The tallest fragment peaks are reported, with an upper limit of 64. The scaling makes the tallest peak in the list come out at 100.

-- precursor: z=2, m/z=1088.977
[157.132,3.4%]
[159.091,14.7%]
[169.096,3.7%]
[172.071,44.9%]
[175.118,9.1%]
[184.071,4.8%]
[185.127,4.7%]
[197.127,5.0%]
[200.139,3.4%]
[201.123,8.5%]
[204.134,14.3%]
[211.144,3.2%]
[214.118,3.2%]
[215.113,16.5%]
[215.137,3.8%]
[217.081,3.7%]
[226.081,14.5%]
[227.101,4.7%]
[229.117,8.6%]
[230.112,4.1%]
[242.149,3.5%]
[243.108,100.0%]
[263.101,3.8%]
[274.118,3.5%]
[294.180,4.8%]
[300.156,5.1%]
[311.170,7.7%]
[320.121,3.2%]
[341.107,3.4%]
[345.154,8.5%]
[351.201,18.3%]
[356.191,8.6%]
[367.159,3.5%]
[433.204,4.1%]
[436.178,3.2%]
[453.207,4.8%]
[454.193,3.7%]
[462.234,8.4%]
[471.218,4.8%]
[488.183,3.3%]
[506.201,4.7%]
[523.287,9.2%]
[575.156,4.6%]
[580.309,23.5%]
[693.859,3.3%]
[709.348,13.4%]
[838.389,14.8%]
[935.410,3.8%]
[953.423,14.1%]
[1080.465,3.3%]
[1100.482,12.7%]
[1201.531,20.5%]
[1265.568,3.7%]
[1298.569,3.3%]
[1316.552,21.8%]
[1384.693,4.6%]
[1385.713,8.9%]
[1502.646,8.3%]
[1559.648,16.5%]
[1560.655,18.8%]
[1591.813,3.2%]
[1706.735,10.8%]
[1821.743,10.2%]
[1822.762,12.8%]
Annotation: 204.134 = y(1) | 351.201 = y(2) | 580.309 = y(4) | 709.348 = y(5) | 838.389 = y(6) | 953.423 = y(7) | 1100.482 = y(8) | 1201.531 = y(9) | 1316.552 = y(10) | 1502.646 = y(11) | 1559.648 = y(12) | 1706.735 = y(13) | 1821.743 = y(14) | 172.071 = b(2) | 243.108 = b(3) | 356.191 = b(4) | 471.218 = b(5) | 462.234 = y(3)-NH3 | 935.410 = y(7)-H2O | 226.081 = b(3)-NH3 | 453.207 = b(5)-H2O | 454.193 = b(5)-NH3 | 215.113 = a(3) | 1080.465 = p-NH3++ | 157.132 = internal AI-CO | 185.127 = internal AI | 201.123 = internal ID-CO | 217.081 = internal DT | 229.117 = internal ID | 230.112 = internal TQ | 242.149 = internal GAI | 263.101 = internal DF | 300.156 = internal AID | 320.121 = internal DFG | 433.204 = internal IDFG | 506.201 = internal DFGW | 159.091 = Imm-W | 1560.655 = y(12) iso1 | 1822.762 = y(14) iso1
Top candidate: NGAIDFGWDTFDEETQFK[Carbamidomethyl] - 50%; else NGAIDFGWDTFDEE[Carbamidomethyl]TQFK - 20%
The fragments leave the site open.

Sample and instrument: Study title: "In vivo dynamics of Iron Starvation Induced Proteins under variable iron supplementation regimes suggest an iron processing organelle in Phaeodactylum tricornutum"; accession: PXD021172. The origin of the sample is Phaeodactylum tricornutum. Recorded for this sample: material: cells. The proteins had been digested by trypsin. Source instrument: Q Exactive Plus.